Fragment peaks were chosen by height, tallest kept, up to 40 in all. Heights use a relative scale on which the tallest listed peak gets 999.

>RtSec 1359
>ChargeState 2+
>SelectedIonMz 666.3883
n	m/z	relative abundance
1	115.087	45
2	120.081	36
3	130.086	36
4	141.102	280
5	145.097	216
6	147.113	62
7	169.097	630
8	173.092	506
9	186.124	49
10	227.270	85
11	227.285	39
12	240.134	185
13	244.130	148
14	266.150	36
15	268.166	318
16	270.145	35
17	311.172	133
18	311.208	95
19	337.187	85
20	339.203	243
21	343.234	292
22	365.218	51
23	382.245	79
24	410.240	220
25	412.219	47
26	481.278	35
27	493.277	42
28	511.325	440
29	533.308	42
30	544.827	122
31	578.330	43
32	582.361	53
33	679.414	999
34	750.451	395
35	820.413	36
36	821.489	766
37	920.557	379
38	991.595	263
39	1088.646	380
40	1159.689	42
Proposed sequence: TAAPAVAAPAPAPVK
How sure: 0.99
Competing matches: n/a
PTMs: none
Elemental formula: C61H102N16O17
Calculated mass: 1330.7609 Da
Precursor mass error: +0.9 ppm
Matched intensity: 93%
Measured neutral mass: 1330.762 Da
Termini: one end was not made by the enzyme
Explained peaks:
- y1-NH3, 130.086
- int. AP-CO, 141.102
- a2, 145.097
- y1, 147.113
- int. AP, 169.097
- b2, 173.092
- int. AAP, 240.134
- b3, 244.130
- int. PAP, 266.150
- int. PAV, 268.166
- int. AAPA, 311.172
- int. APAP, 337.187
- int. APAV, 339.203
- y3, 343.234
- int. PAPV, 365.218
- int. PAVAA, 410.240
- b5, 412.219
- b6-H2O, 493.277
- y5, 511.325
- int. PAPAPV, 533.308
- y12²⁺, 544.827
- y6, 582.361
- y7, 679.414
- y8, 750.451
- y9, 821.489
- y10, 920.557
- y11, 991.595
- y12, 1088.646
- y13, 1159.689

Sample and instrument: Protein digestion was performed with trypsin. The fragmentation method was HCD.